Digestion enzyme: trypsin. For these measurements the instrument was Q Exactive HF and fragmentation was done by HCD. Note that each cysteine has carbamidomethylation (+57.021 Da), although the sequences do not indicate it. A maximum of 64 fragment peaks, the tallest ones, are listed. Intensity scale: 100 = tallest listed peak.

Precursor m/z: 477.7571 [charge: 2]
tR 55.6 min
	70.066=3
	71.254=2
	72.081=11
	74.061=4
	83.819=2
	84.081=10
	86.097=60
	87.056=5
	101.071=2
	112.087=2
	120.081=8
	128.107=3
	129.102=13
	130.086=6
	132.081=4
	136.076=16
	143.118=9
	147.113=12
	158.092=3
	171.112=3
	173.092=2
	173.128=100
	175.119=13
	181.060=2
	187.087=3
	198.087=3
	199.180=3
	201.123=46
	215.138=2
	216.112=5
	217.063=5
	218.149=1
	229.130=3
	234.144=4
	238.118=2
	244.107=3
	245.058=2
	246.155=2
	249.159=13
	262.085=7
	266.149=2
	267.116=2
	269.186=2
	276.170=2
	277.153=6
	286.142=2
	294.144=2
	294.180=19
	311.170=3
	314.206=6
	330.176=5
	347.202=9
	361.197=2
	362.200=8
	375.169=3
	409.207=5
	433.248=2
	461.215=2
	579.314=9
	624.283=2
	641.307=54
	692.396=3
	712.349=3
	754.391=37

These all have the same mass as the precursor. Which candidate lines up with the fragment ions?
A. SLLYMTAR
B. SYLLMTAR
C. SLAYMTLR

The answer is A. How many b and y ions match? 7 for A, 3 for B and 3 for C.

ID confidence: 0.99
Fragment ions: [(173.128, "a2"), (86.097, "imm. L/I"), (641.307, "y5"), (201.123, "b2"), (754.391, "y6"), (136.076, "imm. Y"), (175.119, "y1"), (249.159, "int. LY-CO"), (347.202, "y3"), (314.206, "b3"), (277.153, "int. LY"), (330.176, "y3-NH3"), (74.061, "imm. T"), (229.130, "y2-NH3"), (158.092, "y1-NH3"), (461.215, "y4-NH3"), (246.155, "y2"), (624.283, "y5-NH3"), (173.092, "int. TA"), (112.087, "imm. R-NH3")]